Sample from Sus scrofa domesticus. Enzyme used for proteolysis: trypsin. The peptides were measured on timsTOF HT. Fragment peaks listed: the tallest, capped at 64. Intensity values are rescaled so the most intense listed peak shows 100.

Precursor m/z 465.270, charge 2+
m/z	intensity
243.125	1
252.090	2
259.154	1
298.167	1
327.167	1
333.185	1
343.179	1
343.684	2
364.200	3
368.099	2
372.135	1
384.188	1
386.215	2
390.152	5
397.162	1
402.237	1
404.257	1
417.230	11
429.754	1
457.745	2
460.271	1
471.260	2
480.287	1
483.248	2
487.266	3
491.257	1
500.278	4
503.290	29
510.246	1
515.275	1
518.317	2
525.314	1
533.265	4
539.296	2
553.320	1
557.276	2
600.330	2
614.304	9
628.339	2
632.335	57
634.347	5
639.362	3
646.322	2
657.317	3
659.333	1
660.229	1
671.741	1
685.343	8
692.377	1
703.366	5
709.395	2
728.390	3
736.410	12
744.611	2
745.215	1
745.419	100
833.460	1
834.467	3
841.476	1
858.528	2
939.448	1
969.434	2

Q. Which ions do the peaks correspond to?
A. 503.290 (y4) | 632.335 (y5) | 745.419 (y6) | 429.754 (y7^2+) | 728.390 (y6-17) | 841.476 (y7-17) | 386.215 (int. TRQ)

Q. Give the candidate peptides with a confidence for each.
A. {"ALLETRQV": "95%"}

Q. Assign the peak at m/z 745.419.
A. At m/z 745.419: y6, corresponding to the last 6 residues (LETRQV), charge 1+.